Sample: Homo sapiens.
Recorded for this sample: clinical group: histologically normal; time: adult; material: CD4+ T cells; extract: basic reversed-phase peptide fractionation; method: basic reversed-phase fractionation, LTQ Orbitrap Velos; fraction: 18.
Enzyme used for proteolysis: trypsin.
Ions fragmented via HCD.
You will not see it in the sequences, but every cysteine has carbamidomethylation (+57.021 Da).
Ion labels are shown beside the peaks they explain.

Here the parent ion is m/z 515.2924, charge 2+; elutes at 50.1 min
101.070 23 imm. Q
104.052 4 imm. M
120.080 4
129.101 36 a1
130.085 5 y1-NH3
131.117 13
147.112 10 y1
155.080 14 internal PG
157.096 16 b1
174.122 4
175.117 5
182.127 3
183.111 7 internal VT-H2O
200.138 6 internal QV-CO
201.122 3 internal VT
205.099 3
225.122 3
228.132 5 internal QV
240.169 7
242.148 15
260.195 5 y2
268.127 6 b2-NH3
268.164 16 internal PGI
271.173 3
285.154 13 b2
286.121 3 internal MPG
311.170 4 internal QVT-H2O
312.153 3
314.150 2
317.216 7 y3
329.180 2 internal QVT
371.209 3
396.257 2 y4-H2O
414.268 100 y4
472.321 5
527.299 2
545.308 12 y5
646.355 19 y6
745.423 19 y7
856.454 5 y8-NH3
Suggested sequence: [Carbamyl]-LQVTMPGIK, 0.99
PTMs: carbamylation on the N-terminus
Monoisotopic mass: 1028.5689 Da
Error: +1.4 ppm
Protein's organism: Homo sapiens
Order taken from the database: none